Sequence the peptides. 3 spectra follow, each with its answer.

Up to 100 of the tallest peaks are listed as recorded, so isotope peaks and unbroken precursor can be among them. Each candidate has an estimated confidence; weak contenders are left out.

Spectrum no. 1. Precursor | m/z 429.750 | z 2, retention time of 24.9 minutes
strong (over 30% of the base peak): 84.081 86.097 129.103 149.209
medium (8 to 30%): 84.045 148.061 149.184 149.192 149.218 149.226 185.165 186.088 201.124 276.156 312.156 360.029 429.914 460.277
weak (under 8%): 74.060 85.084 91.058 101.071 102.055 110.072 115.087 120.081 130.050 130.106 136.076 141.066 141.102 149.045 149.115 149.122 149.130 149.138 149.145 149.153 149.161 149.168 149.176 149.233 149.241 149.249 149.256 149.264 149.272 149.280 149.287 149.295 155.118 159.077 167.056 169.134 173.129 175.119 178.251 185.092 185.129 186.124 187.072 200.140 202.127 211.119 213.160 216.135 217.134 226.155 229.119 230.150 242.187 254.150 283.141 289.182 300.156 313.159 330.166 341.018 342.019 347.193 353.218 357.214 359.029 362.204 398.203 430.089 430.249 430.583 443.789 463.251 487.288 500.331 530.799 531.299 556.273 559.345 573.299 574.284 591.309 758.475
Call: ADLVLAKE (prob. 99%)
Fragment annotation: 84.05: E-H2O immonium, 84.08: K-NH3 immonium, 85.08: K-NH3 immonium+i, 86.10: L/I immonium, 102.06: E immonium, 130.05: y1-H2O, 148.06: y1, 159.08: a2, 187.07: b2, 276.16: y2, 300.16: b3, 330.17: y3-NH3, 347.19: y3, 460.28: y4, 559.35: y5

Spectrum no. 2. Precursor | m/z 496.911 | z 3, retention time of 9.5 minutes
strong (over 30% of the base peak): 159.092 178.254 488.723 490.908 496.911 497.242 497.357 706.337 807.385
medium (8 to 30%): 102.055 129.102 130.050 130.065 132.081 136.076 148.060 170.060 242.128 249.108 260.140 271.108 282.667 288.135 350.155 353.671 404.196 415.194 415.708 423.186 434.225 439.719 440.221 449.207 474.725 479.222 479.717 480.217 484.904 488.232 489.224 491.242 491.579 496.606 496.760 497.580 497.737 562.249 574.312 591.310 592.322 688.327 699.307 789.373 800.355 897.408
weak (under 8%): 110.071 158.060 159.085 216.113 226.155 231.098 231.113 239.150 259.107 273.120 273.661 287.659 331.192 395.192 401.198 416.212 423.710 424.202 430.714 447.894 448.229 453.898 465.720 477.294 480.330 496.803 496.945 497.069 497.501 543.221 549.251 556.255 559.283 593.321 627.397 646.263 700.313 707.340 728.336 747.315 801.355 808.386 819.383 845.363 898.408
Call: RKGYSPTHREEE (prob. 90%)
From protein: Filaggrin (FLG, P20930) | Residues: 161-172 | Protein's organism: Homo sapiens
Fragment annotation: 102.06: E immonium, 110.07: H immonium, 130.05: y1-H2O, 136.08: Y immonium, 148.06: y1, 287.66: b5-H2O(2+), 350.16: y5(2+), 449.21: y7(2+), 490.91: p-H2O(3+), 491.24: p-H2O(3+)+i, 491.58: p-H2O(3+)+2i, 496.91: p(3+), 497.24: p(3+)+i, 497.58: p(3+)+2i, 562.25: y4, 574.31: b5-H2O, 592.32: b5, 593.32: b5+i, 699.31: y5, 700.31: y5+i, 800.36: y6, 801.36: y6+i, 897.41: y7, 898.41: y7+i

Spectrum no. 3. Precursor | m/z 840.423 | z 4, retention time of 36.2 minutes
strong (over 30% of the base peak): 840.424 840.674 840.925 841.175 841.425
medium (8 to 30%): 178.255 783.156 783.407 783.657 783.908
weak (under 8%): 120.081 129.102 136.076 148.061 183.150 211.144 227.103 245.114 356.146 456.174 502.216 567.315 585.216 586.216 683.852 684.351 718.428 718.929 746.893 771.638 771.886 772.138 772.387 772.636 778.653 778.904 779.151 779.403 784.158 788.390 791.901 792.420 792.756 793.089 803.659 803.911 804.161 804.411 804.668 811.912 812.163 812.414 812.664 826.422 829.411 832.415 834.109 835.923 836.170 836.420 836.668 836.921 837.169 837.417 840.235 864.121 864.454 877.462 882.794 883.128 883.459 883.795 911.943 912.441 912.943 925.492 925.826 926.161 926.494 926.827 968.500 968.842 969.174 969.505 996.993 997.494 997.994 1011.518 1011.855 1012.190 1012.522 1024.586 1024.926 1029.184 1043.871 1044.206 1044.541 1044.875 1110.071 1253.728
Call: GGDPEEKGVDRLLGLGSASGSVGRVAMSREDKE (prob. 90%)
From protein: Multiple myeloma tumor-associated protein 2 (MMTAG2, Q9BU76) | Residues: 107-139 | Protein's organism: Homo sapiens
Fragment annotation: 148.06: y1, 456.17: b5, 502.22: y4-H2O, 585.22: b6, 586.22: b6+i, 683.85: b13(2+), 684.35: b13(2+)+i, 783.16: y30(4+), 783.41: y30(4+)+i, 783.66: y30(4+)+2i, 783.91: y30(4+)+3i, 792.42: y23(3+), 792.76: y23(3+)+i, 793.09: y23(3+)+2i, 811.91: y31(4+), 812.16: y31(4+)+i, 812.41: y31(4+)+2i, 812.66: y31(4+)+3i, 832.42: b17-NH3(2+), 835.92: p-H2O(4+), 836.17: p-NH3(4+), 836.42: p-NH3(4+)+i, 836.67: p-NH3(4+)+2i, 836.92: p-NH3(4+)+3i, 840.42: p(4+), 840.67: p(4+)+i, 840.93: p(4+)+2i, 841.18: p(4+)+3i, 882.79: y26(3+), 883.13: y26(3+)+i, 883.46: y26(3+)+2i, 883.80: y26(3+)+3i, 911.94: y18(2+), 912.44: y18(2+)+i, 912.94: y18(2+)+2i, 925.49: y27(3+), 925.83: y27(3+)+i, 926.16: y27(3+)+2i, 926.49: y27(3+)+3i, 996.99: y20(2+), 997.49: y20(2+)+i, 997.99: y20(2+)+2i, 1011.52: y29(3+), 1011.86: y29(3+)+i, 1012.19: y29(3+)+2i, 1012.52: y29(3+)+3i, 1043.87: y30(3+), 1044.21: y30(3+)+i, 1044.54: y30(3+)+2i, 1044.88: y30(3+)+3i, 1110.07: y22(2+)

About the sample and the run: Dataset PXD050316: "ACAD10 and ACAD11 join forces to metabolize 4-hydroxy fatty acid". The specimen is from Homo sapiens. The sample: material: cell lysate affinity pull-down; extract: anti-HA pull-down. Digestion was done with Glu-C. Instrument used: Orbitrap Fusion Lumos. Fragmentation used: HCD.